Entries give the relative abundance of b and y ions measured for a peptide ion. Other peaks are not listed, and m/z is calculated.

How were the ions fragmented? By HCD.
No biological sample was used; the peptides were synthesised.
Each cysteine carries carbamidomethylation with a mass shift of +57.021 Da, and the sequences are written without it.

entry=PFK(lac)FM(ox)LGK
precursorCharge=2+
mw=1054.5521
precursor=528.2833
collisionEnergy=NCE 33
#mass/charge, Abundance, Annotation
147.113, 5342, y1
204.134, 10000, y2
245.128, 5464, b2
317.218, 5776, y3
370.178, 1251, b5²⁺
445.245, 8843, b3
464.254, 3909, y4
592.313, 5010, b4
611.322, 9868, y5
739.348, 3000, b5
811.438, 9482, y6
958.507, 9604, y7

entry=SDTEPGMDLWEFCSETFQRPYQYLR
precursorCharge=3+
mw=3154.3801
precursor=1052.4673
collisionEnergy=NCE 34
#mass/charge, Abundance, Annotation
175.119, 10000, y1
203.066, 3826, b2
288.203, 1472, y2
304.114, 4883, b3
686.362, 1373, y10²⁺
794.399, 1306, y12²⁺
839.441, 3674, y6
874.415, 2206, y13²⁺
947.949, 6416, y14²⁺
1012.470, 3967, y15²⁺
1105.510, 6963, y16²⁺
1162.052, 9492, y17²⁺
1219.565, 3665, y18²⁺
1285.086, 1746, y19²⁺
1313.596, 4443, y20²⁺
1362.123, 9863, y21²⁺

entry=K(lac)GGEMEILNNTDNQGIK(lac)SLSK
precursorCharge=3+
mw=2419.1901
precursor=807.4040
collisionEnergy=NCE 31
#mass/charge, Abundance, Annotation
147.113, 8354, y1
234.145, 7275, y2
258.145, 3799, b2
315.166, 1165, b3
347.229, 2615, y3
434.261, 10000, y4
444.209, 3101, b4
575.249, 356, b5
579.777, 1124, b10²⁺
581.309, 233, y10²⁺
631.833, 1476, y11²⁺
634.377, 3691, y5
704.292, 2578, b6
747.461, 3181, y6
804.483, 7461, y7
817.376, 8735, b7
930.460, 2896, b8
932.541, 2001, y8
1037.491, 371, b18²⁺
1044.503, 420, b9
1046.584, 5146, y9
1137.550, 780, b20²⁺
1161.611, 2377, y10
1262.659, 756, y11
1376.702, 495, y12
1673.744, 257, b15

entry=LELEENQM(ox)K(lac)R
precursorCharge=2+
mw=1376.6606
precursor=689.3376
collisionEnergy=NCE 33
#mass/charge, Abundance, Annotation
175.119, 2549, y1
243.134, 10000, b2
356.218, 1088, b3
375.235, 1066, y2
382.690, 228, y5²⁺
447.211, 216, y6²⁺
485.261, 420, b4
522.270, 1184, y3
568.274, 322, y8²⁺
650.329, 1249, y4
728.346, 195, b6
764.372, 3181, y5
893.415, 4478, y6
1022.457, 4590, y7
1135.541, 3596, y8
1264.584, 562, y9

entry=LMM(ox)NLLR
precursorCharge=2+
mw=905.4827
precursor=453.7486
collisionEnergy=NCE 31
#mass/charge, Abundance, Annotation
175.119, 7236, y1
245.132, 1670, b2
288.203, 2168, y2
331.686, 1235, y5²⁺
392.167, 267, b3
397.207, 2915, y6²⁺
401.287, 703, y3
506.210, 630, b4
515.330, 4089, y4
619.294, 589, b5
662.365, 10000, y5
793.406, 4158, y6

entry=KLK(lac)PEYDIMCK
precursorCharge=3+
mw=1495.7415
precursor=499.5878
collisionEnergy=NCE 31
#mass/charge, Abundance, Annotation
147.113, 7895, y1
221.655, 175, b3²⁺
242.186, 1942, b2
334.703, 1082, b5²⁺
416.234, 3153, b6²⁺
442.302, 2591, b3
473.748, 6524, b7²⁺
539.355, 714, b4
595.810, 102, b9²⁺
668.398, 10000, b5
831.461, 996, b6
946.488, 7426, b7
1059.572, 1437, b8
1190.613, 117, b9

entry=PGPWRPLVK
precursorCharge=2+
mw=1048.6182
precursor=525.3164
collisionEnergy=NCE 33
#mass/charge, Abundance, Annotation
147.113, 4194, y1
155.081, 2312, b2
246.181, 1203, y2
252.134, 258, b3
297.661, 216, b5²⁺
346.187, 337, b6²⁺
402.729, 1740, b7²⁺
448.279, 7559, y7²⁺
452.264, 1047, b8²⁺
456.318, 1469, y4
476.790, 4036, y8²⁺
594.315, 1295, b5
612.419, 961, y5
798.498, 1710, y6
804.452, 2018, b7
895.551, 4377, y7
903.520, 2927, b8
952.573, 10000, y8

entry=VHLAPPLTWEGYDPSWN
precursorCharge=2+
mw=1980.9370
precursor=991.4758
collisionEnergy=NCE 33
#mass/charge, Abundance, Annotation
133.061, 525, y1
237.135, 6411, b2
319.140, 6694, y2
350.219, 8882, b3
406.172, 1289, y3
421.256, 5854, b4
503.225, 10000, y4
518.309, 657, b5
615.361, 374, b6
618.252, 1151, y5
728.445, 2094, b7
829.493, 2583, b8
1015.572, 1472, b9
1144.615, 1544, b10
1201.636, 1376, b11
1364.700, 2108, b12
1479.727, 3564, b13
1561.696, 677, y13
1663.812, 756, b15

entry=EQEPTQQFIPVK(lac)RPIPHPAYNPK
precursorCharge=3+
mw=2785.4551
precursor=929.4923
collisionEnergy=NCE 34
#mass/charge, Abundance, Annotation
147.113, 645, y1
244.166, 3184, y2
258.108, 2126, b2
358.208, 1259, y3
387.151, 507, b3
521.272, 1028, y4
689.362, 4778, y6
843.478, 10000, y14²⁺
900.020, 2961, y15²⁺
923.473, 1714, y8
973.554, 4292, y16²⁺
1037.583, 3274, y17²⁺
1101.613, 1475, y18²⁺
1133.603, 787, b19²⁺
1133.610, 787, y10
1152.137, 1143, y19²⁺
1200.663, 4185, y20²⁺
1265.184, 760, y21²⁺
1685.949, 3381, y14

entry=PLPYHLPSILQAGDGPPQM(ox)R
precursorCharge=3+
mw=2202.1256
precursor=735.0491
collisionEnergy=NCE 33
#mass/charge, Abundance, Annotation
175.119, 5864, y1
211.144, 9658, b2
322.154, 809, y2
322.663, 4204, y5²⁺
351.174, 2517, y6²⁺
453.248, 2307, b8²⁺
509.790, 2222, b9²⁺
547.266, 5371, y4
566.332, 1260, b10²⁺
608.319, 3765, b5
644.318, 5361, y5
701.340, 10000, y6
721.403, 9077, b6
816.367, 2323, y7
873.388, 9136, y8
905.488, 2683, b8
944.425, 7686, y9
1018.572, 7729, b9
1072.484, 3557, y10
1131.656, 5610, b10
1185.568, 1183, y11
1259.715, 1584, b11
1330.752, 1028, b12
1482.737, 2118, y14